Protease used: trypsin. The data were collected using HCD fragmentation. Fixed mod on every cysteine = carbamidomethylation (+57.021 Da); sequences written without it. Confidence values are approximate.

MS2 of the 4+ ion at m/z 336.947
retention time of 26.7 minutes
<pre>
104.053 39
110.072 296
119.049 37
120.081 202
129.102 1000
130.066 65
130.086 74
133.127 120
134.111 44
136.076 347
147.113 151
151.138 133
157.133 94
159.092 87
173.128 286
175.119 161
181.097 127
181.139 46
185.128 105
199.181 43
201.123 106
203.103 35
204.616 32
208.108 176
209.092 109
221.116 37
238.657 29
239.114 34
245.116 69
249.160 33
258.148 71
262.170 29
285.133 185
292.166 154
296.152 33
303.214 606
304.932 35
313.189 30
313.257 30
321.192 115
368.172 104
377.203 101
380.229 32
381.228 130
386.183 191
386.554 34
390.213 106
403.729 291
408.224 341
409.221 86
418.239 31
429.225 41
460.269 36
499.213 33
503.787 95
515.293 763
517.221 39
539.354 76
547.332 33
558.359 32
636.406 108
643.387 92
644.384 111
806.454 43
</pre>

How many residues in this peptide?
A total of 11 residues.

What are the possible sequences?
QPLSIYKPDKR [99%]

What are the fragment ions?
175.12 y1 +R; 303.21 y2 +K; 418.24 y3 +D; 515.29 y4 +P; 258.15 y4²⁺; 643.39 y5 +K; 806.45 y6 +Y; 403.73 y6²⁺; 460.27 y7²⁺ +I; 503.79 y8²⁺ +S; 304.93 y10⁴⁺ +PL; 313.19 y5-H2O²⁺; 208.11 b2-H2O; 209.09 b2-NH3; 321.19 b3-H2O; 408.22 b4-H2O; 136.08 imm. Y